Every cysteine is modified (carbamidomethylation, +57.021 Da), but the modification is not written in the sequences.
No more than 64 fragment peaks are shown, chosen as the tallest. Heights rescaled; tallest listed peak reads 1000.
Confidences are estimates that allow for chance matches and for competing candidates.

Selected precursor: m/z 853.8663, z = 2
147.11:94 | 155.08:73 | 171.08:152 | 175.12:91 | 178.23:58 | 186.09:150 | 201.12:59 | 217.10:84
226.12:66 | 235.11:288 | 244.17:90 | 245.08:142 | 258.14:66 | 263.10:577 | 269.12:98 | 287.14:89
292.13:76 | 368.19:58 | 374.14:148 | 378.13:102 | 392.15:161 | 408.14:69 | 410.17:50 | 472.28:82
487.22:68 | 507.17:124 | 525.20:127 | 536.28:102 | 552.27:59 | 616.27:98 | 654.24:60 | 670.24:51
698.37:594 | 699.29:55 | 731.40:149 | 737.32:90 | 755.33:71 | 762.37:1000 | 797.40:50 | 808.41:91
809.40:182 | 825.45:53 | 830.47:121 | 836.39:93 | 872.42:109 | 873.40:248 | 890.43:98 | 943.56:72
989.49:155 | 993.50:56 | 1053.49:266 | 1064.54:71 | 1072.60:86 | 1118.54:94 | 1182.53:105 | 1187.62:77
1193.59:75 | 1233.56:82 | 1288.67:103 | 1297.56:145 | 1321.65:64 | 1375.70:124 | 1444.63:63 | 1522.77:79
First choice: FDFDEYQPEM[Oxidation]LEK (0.95)
Elemental formula: C77H107N15O27S
Precursor error: -0.1 ppm
Explained intensity: 66%
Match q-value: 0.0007
Taxon: Homo sapiens
Specificity: one end was not made by the enzyme
Stretches of unproven order: F1-D2, P8-E9, M10-E12
Fragment assignments:
- y1, 147.11
- internal-QP, 226.12
- a2, 235.11
- internal-DE, 245.08
- y2-H2O, 258.14
- b2, 263.10
- internal-YQ, 292.13
- internal-PEM[Oxidation], 374.14
- internal-DFD, 378.13
- internal-FDE, 392.15
- internal-DEY, 408.14
- b3, 410.17
- y4-CH4SO, 472.28
- internal-PEM[Oxidation]L, 487.22
- internal-DFDE, 507.17
- b4, 525.20
- y4, 536.28
- internal-PEM[Oxidation]LE, 616.27
- b5, 654.24
- y6-CH4SO, 698.37
- y6, 762.37
- y7-H2O, 872.42
- y7-NH3, 873.40
- y7, 890.43
- y8-CH4SO, 989.49
- y8, 1053.49
- y9-CH4SO, 1118.54
- y9, 1182.53
- y10-CH4SO, 1233.56
- y10, 1297.56
- y11, 1444.63

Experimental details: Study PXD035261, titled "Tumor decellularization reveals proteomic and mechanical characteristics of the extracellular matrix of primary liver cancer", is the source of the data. The sample derives from Homo sapiens. The study characterizes the extracellular matrix of primary liver cancers (hepatocellular carcinoma and cholangiocarcinoma) by decellularizing tumor and adjacent liver tissue and profiling the matrix proteome, alongside mechanical testing. Tumor and adjacent non-tumor matrix scaffolds from patients were analyzed by label-free proteomics, some with repeat injections. Proteins were cut into peptides with trypsin. Instrument used: Orbitrap Fusion Lumos. Fragmentation used: HCD.